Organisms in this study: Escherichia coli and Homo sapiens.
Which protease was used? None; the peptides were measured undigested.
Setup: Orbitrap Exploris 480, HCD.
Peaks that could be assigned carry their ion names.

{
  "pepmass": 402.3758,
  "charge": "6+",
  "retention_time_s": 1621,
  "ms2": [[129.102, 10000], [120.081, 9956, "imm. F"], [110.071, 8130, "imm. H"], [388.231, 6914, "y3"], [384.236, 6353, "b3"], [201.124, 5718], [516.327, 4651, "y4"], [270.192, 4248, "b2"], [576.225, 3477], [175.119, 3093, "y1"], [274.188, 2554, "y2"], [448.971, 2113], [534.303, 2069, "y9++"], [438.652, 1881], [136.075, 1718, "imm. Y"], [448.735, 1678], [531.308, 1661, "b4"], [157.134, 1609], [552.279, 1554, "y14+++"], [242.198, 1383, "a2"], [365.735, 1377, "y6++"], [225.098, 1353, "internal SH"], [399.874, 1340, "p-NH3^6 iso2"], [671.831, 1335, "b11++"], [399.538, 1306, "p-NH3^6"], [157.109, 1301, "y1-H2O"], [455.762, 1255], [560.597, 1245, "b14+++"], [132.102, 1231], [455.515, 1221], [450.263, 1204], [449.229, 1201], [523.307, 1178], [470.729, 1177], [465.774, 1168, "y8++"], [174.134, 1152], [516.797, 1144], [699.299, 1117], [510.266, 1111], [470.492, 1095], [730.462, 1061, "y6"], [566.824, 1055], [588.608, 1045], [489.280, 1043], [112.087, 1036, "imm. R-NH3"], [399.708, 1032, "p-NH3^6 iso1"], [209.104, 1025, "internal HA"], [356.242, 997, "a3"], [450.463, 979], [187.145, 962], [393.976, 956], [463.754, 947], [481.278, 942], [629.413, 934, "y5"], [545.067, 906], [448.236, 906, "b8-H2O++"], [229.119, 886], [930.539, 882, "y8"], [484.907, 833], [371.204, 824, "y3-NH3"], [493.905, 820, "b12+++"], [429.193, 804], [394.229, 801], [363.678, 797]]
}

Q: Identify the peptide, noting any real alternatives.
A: RLNFSHGTHEYHAETIKNVR
Est. probability: 99%

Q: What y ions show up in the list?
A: y1, y2, y3, y4, y5, y6, y8, y9 and y14.

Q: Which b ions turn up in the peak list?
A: b2, b3, b4, b11, b12 and b14.

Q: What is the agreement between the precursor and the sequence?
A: The mass error is +0.6 ppm, as the calculated m/z is 402.3756.